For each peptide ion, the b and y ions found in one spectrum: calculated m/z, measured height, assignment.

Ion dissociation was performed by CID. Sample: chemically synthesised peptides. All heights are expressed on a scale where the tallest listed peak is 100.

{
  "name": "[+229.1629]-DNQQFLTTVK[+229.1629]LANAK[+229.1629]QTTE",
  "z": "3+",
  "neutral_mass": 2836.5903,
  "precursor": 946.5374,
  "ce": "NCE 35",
  "peaks": [[345.197,7,"b1"],[459.240,6,"b2"],[587.299,11,"b3"],[715.357,23,"b4"],[781.469,9,"y10++"],[817.469,100,"b10++"],[831.004,72,"y11++"],[835.472,20,"y5"],[862.426,21,"b5"],[874.011,63,"b11++"],[881.527,17,"y12++"],[906.509,17,"y6"],[909.530,24,"b12++"],[932.051,14,"y13++"],[966.551,17,"b13++"],[975.510,19,"b6"],[988.593,23,"y14++"],[1002.070,14,"b14++"],[1020.552,27,"y7"],[1062.127,19,"y15++"],[1076.557,11,"b7"],[1091.589,37,"y8"],[1126.157,7,"y16++"],[1177.605,6,"b8"],[1180.699,9,"b15++"],[1190.186,5,"y17++"],[1204.673,28,"y9"],[1244.728,4,"b16++"],[1247.208,16,"y18++"],[1276.673,10,"b9"],[1295.252,3,"b17++"],[1345.776,2,"b18++"],[1561.931,10,"y10"],[1633.931,2,"b10"],[1661.000,3,"y11"],[1747.015,2,"b11"],[1762.047,2,"y12"],[1818.053,1,"b12"],[1863.095,2,"y13"]]
}

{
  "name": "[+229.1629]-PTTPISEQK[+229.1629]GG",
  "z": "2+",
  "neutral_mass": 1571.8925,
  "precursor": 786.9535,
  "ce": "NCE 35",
  "peaks": [[327.223,2,"b1"],[374.214,1,"y5++"],[428.271,17,"b2"],[474.272,4,"y7++"],[490.319,14,"y3"],[522.798,2,"y8++"],[529.318,41,"b3"],[573.322,6,"y9++"],[618.377,20,"y4"],[623.846,3,"y10++"],[626.371,4,"b4"],[720.927,31,"b9++"],[739.455,12,"b5"],[747.420,33,"y5"],[749.438,25,"b10++"],[826.487,7,"b6"],[834.452,17,"y6"],[947.536,9,"y7"],[955.530,18,"b7"],[1044.589,100,"y8"],[1083.588,13,"b8"],[1145.636,14,"y9"],[1246.684,9,"y10"]]
}

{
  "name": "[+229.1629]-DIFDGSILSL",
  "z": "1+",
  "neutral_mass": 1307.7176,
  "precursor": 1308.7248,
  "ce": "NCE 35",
  "peaks": [[458.281,8,"b2"],[605.350,18,"b3"],[720.377,100,"b4"],[777.398,6,"b5"],[851.451,3,"y8"],[864.430,12,"b6"],[964.535,2,"y9"],[977.514,25,"b7"],[1090.598,40,"b8"],[1177.630,29,"b9"]]
}

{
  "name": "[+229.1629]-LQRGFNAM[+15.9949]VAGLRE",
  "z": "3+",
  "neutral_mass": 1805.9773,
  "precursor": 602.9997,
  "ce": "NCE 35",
  "peaks": [[545.304,2,"y5"],[582.313,100,"b8++"],[644.373,1,"y6"],[667.366,1,"b10++"],[752.419,1,"b12++"]]
}

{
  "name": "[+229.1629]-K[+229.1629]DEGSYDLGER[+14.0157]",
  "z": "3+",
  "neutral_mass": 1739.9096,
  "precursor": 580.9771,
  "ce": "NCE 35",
  "peaks": [[189.135,8,"y1"],[294.218,2,"b1++"],[302.158,2,"y5++"],[351.731,48,"b2++"],[375.199,1,"y3"],[416.252,12,"b3++"],[444.763,2,"b4++"],[488.283,62,"y4"],[569.811,3,"b6++"],[603.310,3,"y5"],[627.324,100,"b7++"],[683.866,12,"b8++"],[702.455,2,"b2"],[712.377,24,"b9++"],[766.373,2,"y6"],[776.898,51,"b10++"],[853.405,3,"y7"],[910.427,7,"y8"],[1039.469,11,"y9"],[1154.496,2,"y10"]]
}

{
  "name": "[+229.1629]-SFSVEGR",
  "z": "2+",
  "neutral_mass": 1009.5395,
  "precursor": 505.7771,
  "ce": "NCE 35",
  "peaks": [[175.119,5,"y1"],[230.629,8,"y4++"],[232.140,66,"y2"],[317.202,6,"b1"],[361.183,1,"y3"],[460.251,2,"y4"],[464.271,5,"b2"],[547.283,4,"y5"],[551.303,12,"b3"],[650.371,25,"b4"],[694.352,9,"y6"],[779.414,100,"b5"],[836.435,13,"b6"]]
}

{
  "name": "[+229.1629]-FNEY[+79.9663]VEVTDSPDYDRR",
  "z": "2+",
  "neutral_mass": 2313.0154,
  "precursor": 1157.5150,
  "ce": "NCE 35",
  "peaks": [[331.220,5,"y2"],[377.239,3,"b1"],[446.247,3,"y3"],[491.282,4,"b2"],[609.310,13,"y4"],[612.286,2,"y10++"],[620.324,10,"b3"],[724.337,22,"y5"],[726.342,1,"y12++"],[821.390,4,"y6"],[847.857,3,"y13++"],[863.354,7,"b4"],[908.422,69,"y7"],[912.378,2,"y14++"],[962.422,14,"b5"],[969.399,10,"y15++"],[1023.449,7,"y8"],[1070.459,6,"b15++"],[1091.465,34,"b6"],[1190.533,8,"b7"],[1223.565,13,"y10"],[1291.581,4,"b8"],[1352.608,11,"y11"],[1406.608,100,"b9"],[1451.676,4,"y12"],[1493.640,14,"b10"],[1694.706,4,"y13"],[1705.720,22,"b12"],[1868.783,3,"b13"],[1937.791,2,"y15"],[1983.810,19,"b14"]]
}

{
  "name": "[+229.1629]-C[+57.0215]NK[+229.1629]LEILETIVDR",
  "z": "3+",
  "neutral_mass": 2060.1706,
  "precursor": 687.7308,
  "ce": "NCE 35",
  "peaks": [[290.146,2,"y2"],[389.214,5,"y3"],[390.201,4,"b1"],[423.240,2,"y7++"],[431.254,17,"b3++"],[479.782,2,"y8++"],[487.797,17,"b4++"],[502.298,5,"y4"],[504.244,4,"b2"],[544.303,6,"y9++"],[552.318,85,"b5++"],[600.845,6,"y10++"],[603.346,26,"y5"],[608.860,56,"b6++"],[665.402,74,"b7++"],[729.923,57,"b8++"],[732.389,19,"y6"],[779.474,16,"y11++"],[780.447,41,"b9++"],[836.496,29,"y12++"],[845.473,24,"y7"],[861.502,5,"b3"],[886.523,8,"b11++"],[944.037,100,"b12++"],[958.557,25,"y8"],[974.586,4,"b4"],[1087.599,12,"y9"],[1103.628,2,"b5"],[1200.683,10,"y10"],[1216.712,26,"b6"]]
}

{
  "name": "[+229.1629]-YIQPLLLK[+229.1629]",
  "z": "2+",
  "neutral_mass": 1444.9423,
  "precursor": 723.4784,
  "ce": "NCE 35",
  "peaks": [[376.276,20,"y1"],[393.234,35,"b1"],[489.360,21,"y2"],[506.318,35,"b2"],[602.444,12,"y3"],[634.376,74,"b3"],[715.528,7,"y4"],[731.429,1,"b4"],[812.581,100,"y5"],[844.513,11,"b5"],[940.639,19,"y6"],[957.597,16,"b6"],[1053.723,25,"y7"],[1070.681,13,"b7"]]
}